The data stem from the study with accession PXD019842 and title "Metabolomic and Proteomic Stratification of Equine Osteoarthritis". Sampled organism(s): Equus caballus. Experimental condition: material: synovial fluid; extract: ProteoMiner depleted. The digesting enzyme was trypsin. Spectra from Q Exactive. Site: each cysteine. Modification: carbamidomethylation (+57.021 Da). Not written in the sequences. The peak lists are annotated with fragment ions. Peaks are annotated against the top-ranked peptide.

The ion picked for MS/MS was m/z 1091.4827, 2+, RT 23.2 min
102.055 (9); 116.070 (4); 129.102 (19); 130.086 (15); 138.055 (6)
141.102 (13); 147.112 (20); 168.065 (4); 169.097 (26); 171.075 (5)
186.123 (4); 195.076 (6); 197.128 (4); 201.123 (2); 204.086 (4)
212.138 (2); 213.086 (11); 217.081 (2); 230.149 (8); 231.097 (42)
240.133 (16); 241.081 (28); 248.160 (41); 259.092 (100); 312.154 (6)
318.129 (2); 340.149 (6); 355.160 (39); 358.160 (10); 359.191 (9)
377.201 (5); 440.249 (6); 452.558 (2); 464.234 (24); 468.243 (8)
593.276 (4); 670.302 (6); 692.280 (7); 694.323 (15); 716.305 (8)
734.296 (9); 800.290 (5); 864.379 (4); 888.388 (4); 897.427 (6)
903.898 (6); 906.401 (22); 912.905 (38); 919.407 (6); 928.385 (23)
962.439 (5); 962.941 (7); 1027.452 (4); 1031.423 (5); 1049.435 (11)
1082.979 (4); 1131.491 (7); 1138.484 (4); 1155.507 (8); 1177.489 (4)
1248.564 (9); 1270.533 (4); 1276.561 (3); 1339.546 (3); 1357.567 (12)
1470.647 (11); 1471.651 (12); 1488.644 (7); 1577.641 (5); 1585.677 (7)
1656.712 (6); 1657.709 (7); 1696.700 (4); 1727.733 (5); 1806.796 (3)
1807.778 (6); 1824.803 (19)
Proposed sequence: unassigned